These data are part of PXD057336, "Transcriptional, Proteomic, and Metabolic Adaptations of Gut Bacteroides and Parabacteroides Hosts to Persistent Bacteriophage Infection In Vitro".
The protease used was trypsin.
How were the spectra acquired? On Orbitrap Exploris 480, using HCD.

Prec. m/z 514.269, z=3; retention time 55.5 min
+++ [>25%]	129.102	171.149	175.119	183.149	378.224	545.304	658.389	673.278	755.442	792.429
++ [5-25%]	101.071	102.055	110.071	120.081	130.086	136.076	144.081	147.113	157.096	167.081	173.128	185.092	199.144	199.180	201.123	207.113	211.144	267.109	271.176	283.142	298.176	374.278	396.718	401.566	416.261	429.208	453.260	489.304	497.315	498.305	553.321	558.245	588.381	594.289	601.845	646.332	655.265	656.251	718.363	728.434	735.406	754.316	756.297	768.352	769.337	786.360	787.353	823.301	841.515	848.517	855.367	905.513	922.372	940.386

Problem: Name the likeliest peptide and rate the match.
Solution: NGKEEDIPLEQLR
How sure: very high, 99%

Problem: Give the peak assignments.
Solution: 101.071 = imm. Q, 102.055 = imm. E, 175.119 = y1, 183.149 = internal IP-28, 211.144 = internal IP, 271.176 = y2-17, 283.142 = b3-17, 378.224 = y6^2, 416.261 = y3, 429.208 = b4, 545.304 = y4, 655.265 = b6-18, 656.251 = b6-17, 658.389 = y5, 673.278 = b6, 755.442 = y6, 768.352 = b7-18, 769.337 = b7-17, 786.360 = b7
Likely also present: VVEHEC[+57.0215]TPSILGM[+15.9949]VDKVK (4+), giving 147.113 = y1, 199.144 = b2, 374.278 = y3, 489.304 = y4, 594.289 = b5, 735.406 = y6, 754.316 = b6, 792.429 = y7, 855.367 = b7, 905.513 = y8